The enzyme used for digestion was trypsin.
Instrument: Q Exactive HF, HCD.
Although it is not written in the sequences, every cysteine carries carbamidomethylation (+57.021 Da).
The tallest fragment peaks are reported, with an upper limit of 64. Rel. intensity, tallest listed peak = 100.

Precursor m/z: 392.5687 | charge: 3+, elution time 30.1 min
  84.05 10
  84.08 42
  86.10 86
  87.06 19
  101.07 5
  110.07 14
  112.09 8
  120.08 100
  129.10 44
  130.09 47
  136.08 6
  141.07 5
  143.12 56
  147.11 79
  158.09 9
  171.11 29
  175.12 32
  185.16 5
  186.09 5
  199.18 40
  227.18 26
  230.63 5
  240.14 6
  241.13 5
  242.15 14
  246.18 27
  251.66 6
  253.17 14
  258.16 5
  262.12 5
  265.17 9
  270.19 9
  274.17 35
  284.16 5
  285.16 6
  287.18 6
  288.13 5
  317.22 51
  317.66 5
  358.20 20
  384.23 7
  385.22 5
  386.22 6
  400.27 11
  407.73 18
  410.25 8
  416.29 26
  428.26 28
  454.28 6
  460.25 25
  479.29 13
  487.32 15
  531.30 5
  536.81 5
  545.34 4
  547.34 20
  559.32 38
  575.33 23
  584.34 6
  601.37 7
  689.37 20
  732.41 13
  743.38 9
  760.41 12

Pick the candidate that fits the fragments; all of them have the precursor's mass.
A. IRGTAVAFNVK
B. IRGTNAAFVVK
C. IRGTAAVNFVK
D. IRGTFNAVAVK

D

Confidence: secure
Assignments:
y1 147.11
y2 246.18
y3 317.22
y4 416.29
y5 487.32
y6 601.37
b2 270.19
b4 428.26
b5 575.33
b6 689.37
b7 760.41
y1-H2O 129.10
y1-NH3 130.09
y6-NH3 584.34
b2-NH3 253.17
b4-H2O 410.25
b7-NH3 743.38
a4 400.27
a5 547.34
a7 732.41
internal AV-CO 143.12
internal NA-CO 158.09
internal AV 171.11
internal NA 186.09
internal AVA 242.15
internal FN 262.12
internal NAV 285.16
immonium K-NH3 84.08
immonium L/I 86.10
immonium N 87.06
immonium R-NH3 112.09
immonium F 120.08